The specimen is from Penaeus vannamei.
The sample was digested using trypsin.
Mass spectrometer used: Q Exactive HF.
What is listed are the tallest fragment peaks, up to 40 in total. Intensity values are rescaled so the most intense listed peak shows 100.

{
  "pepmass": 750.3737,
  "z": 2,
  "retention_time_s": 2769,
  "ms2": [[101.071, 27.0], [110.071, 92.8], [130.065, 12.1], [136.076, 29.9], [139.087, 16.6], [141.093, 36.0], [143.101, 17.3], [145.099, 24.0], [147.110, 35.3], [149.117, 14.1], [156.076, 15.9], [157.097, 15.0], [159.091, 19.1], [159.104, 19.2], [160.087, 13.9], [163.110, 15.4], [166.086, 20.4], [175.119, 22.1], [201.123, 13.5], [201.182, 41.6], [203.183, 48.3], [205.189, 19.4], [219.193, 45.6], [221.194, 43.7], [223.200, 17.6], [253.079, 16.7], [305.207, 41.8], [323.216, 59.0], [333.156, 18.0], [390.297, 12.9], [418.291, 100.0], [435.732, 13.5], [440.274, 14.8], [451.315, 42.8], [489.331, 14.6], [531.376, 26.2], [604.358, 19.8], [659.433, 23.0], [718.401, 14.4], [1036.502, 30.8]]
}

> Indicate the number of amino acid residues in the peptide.
Residues: 11.

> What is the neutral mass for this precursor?
Multiplying (m/z − 1.00728) by 2 gives a neutral mass of 1498.733 Da.

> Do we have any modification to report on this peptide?
Yes, as follows: an iTRAQ 8-plex tag on the N-terminus and carbamidomethylation on C5.

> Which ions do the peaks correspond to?
  166.09 y1
  418.29 b1
  489.33 b2
  604.36 b3
  718.40 b4
  1036.50 b7
  333.16 y3-H2O
  390.30 a1
  101.07 Q immonium

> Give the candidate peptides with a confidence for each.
{"(+304.21)-LADNC(+57.02)TGLQGF": "99%"}

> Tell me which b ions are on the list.
b1, b2, b3, b4 and b7.

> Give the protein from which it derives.
Tubulin alpha chain (C7M84_011240, A0A3R7M1P4), residues 125 to 135 (shared; other genes: 3).

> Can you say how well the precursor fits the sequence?
Calc. m/z 750.3769, error -4.3 ppm.

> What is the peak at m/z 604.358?
At m/z 604.358 the ion is b3, which denotes the first 3 residues (LAD), charge 1+.